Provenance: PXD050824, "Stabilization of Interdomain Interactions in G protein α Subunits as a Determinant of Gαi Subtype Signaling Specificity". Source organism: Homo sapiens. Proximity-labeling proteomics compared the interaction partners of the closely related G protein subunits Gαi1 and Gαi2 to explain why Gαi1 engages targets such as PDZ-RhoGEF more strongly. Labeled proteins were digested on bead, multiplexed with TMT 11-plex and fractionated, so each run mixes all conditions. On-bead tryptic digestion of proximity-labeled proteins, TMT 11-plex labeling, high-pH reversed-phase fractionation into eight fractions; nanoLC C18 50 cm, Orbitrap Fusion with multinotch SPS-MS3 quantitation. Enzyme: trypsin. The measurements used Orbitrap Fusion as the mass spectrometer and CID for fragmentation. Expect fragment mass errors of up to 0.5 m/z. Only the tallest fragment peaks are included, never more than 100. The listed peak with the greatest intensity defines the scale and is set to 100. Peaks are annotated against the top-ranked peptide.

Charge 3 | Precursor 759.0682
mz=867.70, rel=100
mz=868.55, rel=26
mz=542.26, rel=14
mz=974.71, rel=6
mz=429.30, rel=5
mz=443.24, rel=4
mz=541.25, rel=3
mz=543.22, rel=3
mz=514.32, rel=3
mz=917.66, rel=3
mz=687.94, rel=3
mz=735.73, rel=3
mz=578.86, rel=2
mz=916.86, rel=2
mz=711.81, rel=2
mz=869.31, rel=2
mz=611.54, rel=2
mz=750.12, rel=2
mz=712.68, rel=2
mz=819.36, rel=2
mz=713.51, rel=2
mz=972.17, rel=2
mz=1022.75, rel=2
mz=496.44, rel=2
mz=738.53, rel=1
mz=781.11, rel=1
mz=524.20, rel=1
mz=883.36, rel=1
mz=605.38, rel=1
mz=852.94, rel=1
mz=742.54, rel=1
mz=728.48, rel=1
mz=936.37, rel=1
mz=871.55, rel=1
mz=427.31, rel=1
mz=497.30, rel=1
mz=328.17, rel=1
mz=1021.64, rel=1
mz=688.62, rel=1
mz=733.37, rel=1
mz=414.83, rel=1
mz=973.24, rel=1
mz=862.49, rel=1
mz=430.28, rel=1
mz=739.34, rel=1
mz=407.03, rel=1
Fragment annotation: 541.25: y7++, 711.81: y10++ +NVQ, 867.70: y13++ +PDV, 578.86: y13+++, 916.86: y14++ +V, 974.71: y15++ +D, 687.94: y16+++ +I, 443.24: b4, 542.26: b5 +V, 514.32: a5, 543.22: b5 isotope
Sequence: VDIDVPDVNVQGPDWHLK[TMT6plex] (confidence 90%)
PTMs: a TMT 6/10/11-plex tag on K18 | Calculated monoisotopic mass: 2274.1847 Da | Explained intensity: 64% | Observed mass: 2274.183 Da | Order not shown by the fragments: V1-D2, P6-V8, N9-Q11, G12-K18